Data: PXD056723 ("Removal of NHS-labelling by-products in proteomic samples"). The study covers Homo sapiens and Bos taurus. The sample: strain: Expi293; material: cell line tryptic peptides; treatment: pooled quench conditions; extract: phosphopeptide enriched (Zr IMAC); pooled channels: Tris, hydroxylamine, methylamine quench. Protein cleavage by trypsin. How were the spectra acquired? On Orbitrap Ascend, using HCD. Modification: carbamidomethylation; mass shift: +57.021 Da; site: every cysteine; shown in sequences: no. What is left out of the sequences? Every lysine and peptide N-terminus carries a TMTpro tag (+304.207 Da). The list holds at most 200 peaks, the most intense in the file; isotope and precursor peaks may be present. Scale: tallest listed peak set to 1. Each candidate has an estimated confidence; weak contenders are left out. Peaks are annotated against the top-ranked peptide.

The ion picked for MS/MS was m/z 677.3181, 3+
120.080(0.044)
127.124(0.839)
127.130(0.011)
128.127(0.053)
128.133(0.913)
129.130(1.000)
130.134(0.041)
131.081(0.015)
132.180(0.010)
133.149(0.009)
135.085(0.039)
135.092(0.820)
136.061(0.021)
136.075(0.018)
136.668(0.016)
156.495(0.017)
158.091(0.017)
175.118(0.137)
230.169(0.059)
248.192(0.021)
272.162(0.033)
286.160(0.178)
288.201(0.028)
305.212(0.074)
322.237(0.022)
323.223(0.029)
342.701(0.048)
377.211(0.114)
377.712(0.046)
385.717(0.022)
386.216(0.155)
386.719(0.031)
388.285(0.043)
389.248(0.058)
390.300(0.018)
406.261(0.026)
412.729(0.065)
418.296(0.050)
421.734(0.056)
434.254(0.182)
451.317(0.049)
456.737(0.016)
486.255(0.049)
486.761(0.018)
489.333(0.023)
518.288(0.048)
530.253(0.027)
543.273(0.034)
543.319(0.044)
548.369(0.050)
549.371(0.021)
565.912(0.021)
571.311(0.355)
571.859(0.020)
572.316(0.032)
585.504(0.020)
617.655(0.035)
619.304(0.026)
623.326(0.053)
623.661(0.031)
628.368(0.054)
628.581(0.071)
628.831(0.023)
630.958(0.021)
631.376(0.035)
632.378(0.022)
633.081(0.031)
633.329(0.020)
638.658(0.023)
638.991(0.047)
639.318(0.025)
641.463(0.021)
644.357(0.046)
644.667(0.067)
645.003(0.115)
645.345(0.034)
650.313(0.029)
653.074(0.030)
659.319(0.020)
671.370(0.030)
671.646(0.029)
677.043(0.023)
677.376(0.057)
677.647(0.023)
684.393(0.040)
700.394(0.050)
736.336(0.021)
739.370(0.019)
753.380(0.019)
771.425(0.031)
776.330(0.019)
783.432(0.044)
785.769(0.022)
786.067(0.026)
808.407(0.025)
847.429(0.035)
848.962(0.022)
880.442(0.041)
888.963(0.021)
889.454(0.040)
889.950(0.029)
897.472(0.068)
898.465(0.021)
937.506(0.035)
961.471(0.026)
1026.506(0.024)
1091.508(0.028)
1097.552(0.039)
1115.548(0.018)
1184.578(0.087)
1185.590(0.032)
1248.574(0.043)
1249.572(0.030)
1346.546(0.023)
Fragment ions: reporter ion = 129.13, reporter ion = 128.13, reporter ion = 127.12, b2 = 571.31, b1 = 434.25, b2++ = 286.16, b4++ = 386.22, y1 = 175.12, b4-H2O++ = 377.21, cleaved tag = 305.21, b5-H2O++ = 412.73, y3 = 389.25, b5++ = 421.73, reporter ion = 128.13, y6-H3PO4 = 700.39, b6++ = 486.26, y4 = 518.29, b3++ = 342.70, b4-H2O++ isotope = 377.71, a2 = 543.32, y11-H3PO4 = 1248.57, reporter ion = 130.13, b3 = 684.39, y7-H3PO4 = 847.43, y5 = 631.38, b7++ = 543.27, b2 isotope = 572.32, b4++ isotope = 386.72, b4 = 771.43, y11-H3PO4 isotope = 1249.57, precursor-NH3+++ = 671.65, y2 = 288.20, y8-H3PO4 = 961.47, a1 = 406.26, y11 = 1346.55, y5 isotope = 632.38, b6++ isotope = 486.76, y1-NH3 = 158.09, reporter ion = 127.13, reporter ion = 133.15
Top candidate: EHISAENM[Oxidation]S[Phospho]LETLR - 99%
Molecular formula: C75[13C]7H138N21[15N]2O32PS; Theoretical neutral mass: 2028.9512 Da; Mass error: -9.2 ppm; Share of listed intensity explained: 61%; Bonds covered: 12 of 13; Source protein: DNA repair protein XRCC4 (XRCC4, Q13426); Protein positions: 312-325; Taxon: Homo sapiens; Residues whose order the peaks leave open: M8-S9